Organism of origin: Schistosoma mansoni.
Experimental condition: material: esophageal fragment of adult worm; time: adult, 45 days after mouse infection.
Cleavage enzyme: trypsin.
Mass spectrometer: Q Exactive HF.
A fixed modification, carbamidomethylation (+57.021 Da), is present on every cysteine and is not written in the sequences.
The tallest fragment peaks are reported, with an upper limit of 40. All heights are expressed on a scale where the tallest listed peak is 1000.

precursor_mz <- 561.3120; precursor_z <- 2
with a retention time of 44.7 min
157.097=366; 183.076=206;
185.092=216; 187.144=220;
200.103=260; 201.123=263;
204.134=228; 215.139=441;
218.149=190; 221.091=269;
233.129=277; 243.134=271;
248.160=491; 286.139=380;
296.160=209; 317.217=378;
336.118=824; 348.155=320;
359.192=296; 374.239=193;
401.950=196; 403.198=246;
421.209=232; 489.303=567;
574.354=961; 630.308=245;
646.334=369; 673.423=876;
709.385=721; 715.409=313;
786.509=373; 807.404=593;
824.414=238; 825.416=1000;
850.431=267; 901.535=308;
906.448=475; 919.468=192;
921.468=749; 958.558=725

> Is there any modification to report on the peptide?
The answer is no.

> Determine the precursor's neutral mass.
The m/z less the proton mass (1.00728), all multiplied by 2, is 1120.609 Da.

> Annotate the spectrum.
* 374.239 = y3 +QVK
* 574.354 = y5 +TV
* 673.423 = y6 +V
* 786.509 = y7 +L
* 901.535 = y8 +D
* 958.558 = y9 +G
* 221.091 = b2 +YG
* 336.118 = b3 +D
* 286.139 = int(GDL)

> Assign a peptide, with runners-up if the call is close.
  YGDLVTVQVK	secure, 99%